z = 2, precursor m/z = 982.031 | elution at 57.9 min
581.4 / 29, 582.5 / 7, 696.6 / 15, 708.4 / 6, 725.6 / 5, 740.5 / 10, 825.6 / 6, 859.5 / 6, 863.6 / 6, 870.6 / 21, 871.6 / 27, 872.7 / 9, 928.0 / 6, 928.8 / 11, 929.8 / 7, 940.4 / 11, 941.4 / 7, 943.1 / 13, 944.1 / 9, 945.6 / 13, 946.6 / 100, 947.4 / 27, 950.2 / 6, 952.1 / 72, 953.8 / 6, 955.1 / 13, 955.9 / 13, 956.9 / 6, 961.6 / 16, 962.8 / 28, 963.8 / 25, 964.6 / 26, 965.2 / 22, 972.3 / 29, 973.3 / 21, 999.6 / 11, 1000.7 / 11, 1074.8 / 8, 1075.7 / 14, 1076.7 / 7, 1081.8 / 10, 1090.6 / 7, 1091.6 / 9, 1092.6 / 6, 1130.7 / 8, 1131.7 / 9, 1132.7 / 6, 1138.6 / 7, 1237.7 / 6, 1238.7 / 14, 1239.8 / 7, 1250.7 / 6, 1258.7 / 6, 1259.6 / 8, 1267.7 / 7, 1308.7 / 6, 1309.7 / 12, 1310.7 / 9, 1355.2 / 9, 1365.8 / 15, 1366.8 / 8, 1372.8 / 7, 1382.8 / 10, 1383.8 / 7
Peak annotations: 581.4 (y5) | 962.8 (y8) | 871.6 (b8-NH3) | 870.6 (b8-H2O) | 696.6 (y6) | 1365.8 (b12-NH3) | 1075.7 (y9) | 1238.7 (y10) | 945.6 (y8-NH3) | 1309.7 (y11) | 1382.8 (b12) | 740.5 (y13 2+) | 1310.7 (y11 iso1) | 872.7 (b8-NH3 iso1) | 1366.8 (b12-NH3 iso1) | 582.5 (y5 iso1) | 1138.6 (b10) | 1383.8 (b12 iso1) | 1076.7 (y9 iso1) | 1267.7 (b11) | 825.6 (y7) | 708.4 (b7-NH3) | 1250.7 (b11-NH3) | 725.6 (b7)
Candidate: QILEAVAYLHEN[Deamidated]GIVHR
Estimated confidence: high
Modified residues: deamidation on N12
Calculated mass: 1962.0323 Da
Share of listed intensity explained: 33%
Bonds covered: 8 of 16
Precursor neutral mass: 1962.047 Da

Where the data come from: Source species: Mus musculus. Digestion was done with trypsin. The mass spectrometer used was LTQ Orbitrap, with CID as the fragmentation method. Low-resolution MS/MS; allow 0.5 m/z on fragment masses.